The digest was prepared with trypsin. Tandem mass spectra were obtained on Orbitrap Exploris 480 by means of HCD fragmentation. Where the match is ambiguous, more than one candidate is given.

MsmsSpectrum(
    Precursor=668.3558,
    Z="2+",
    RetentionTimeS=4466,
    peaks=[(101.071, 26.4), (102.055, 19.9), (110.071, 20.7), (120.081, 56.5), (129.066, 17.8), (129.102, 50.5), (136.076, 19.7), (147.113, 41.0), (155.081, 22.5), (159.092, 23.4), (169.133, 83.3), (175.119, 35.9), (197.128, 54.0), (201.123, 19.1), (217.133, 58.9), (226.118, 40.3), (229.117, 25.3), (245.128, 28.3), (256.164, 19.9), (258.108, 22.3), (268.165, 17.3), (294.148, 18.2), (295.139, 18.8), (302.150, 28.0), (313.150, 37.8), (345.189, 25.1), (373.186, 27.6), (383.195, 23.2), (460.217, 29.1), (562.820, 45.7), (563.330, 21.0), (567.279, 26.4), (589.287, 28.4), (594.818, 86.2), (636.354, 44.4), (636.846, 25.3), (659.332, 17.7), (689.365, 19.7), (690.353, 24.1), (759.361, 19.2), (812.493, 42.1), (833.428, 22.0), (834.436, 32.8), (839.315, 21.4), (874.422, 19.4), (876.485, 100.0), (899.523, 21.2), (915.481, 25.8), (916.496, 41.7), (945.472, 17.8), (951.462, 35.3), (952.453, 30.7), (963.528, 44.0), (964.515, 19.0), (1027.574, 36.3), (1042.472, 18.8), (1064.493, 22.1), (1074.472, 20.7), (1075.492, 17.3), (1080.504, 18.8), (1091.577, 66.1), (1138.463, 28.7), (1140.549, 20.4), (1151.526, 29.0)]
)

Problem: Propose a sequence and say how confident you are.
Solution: FPGASPVLTTAM(ox)K
Estimated confidence: 0.99

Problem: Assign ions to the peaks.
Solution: 147.113 [y1+] | 294.148 [y2+] | 567.279 [y5+] | 876.485 [y8+] | 1091.577 [y11+] | 594.818 [y12++] | 245.128 [b2+] | 302.150 [b3+] | 373.186 [b4+] | 460.217 [b5+] | 129.102 [y1-H2O+] | 812.493 [y8-CH4SO+] | 899.523 [y9-CH4SO+] | 1027.574 [y11-CH4SO+] | 562.820 [y12-CH4SO++] | 217.133 [a2+] | 345.189 [a4+] | 636.354 [precursor-CH4SO++] | 226.118 [int(PGA)] | 313.150 [int(PGAS)] | 120.081 [imm. F]